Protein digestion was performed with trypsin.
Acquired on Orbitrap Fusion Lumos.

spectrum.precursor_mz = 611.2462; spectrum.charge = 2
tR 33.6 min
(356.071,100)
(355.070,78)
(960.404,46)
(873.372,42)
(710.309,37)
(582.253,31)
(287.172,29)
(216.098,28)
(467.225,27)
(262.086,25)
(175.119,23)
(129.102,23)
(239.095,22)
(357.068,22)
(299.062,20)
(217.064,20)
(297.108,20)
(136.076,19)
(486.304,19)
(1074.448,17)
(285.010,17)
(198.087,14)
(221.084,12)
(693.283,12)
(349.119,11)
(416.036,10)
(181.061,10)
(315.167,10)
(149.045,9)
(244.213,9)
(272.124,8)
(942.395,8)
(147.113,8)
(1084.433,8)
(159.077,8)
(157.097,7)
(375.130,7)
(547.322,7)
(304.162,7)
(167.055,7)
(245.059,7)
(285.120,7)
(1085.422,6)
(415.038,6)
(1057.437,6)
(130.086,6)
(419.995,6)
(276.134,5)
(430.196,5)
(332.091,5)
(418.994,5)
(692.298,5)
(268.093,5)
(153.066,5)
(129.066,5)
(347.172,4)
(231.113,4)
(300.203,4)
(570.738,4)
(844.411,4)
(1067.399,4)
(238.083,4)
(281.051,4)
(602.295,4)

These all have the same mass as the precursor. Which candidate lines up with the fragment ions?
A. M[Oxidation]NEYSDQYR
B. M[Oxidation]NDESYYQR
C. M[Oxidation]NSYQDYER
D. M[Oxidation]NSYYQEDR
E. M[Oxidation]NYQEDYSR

The answer is M[Oxidation]NSYQDYER, option C. Count the b and y ions that match: 4 for A, 4 for B, 10 for C, 7 for D and 4 for E.

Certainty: 0.99
What each peak is:
175.119,y1 +R
304.162,y2 +E
467.225,y3 +Y
582.253,y4 +D
710.309,y5 +Q
873.372,y6 +Y
960.404,y7 +S
1074.448,y8 +N
262.086,b2 +M[Oxidation]N
349.119,b3 +S
692.298,y5-H2O
693.283,y5-NH3
942.395,y7-H2O
198.087,b2-CH4SO
245.059,b2-NH3
285.120,b3-CH4SO
332.091,b3-NH3
136.076,imm. Y